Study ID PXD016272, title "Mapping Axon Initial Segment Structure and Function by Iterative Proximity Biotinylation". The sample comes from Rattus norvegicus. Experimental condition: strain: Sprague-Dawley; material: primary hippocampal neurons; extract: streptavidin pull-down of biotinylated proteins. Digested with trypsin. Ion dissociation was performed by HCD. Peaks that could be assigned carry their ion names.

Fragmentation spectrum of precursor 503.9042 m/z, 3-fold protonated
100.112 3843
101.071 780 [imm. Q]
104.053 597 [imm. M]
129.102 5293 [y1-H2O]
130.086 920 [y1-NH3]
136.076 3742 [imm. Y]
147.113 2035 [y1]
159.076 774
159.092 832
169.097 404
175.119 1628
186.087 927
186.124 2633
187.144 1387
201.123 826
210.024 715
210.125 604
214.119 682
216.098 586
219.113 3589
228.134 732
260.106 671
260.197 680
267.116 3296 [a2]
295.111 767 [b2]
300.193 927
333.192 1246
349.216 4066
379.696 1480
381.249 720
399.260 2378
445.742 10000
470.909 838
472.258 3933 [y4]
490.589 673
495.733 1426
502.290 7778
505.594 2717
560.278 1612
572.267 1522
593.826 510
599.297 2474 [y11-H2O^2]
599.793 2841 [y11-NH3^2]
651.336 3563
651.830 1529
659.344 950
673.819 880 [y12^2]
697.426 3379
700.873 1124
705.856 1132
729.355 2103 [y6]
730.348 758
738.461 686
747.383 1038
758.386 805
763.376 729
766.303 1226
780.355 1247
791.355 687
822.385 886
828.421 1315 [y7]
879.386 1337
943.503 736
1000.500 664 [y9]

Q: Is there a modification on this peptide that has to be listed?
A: No.

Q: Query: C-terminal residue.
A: Lysine [K].

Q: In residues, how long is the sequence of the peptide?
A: 13 residues long.

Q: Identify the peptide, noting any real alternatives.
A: YMQSATVEQSHTK (confidence 99%)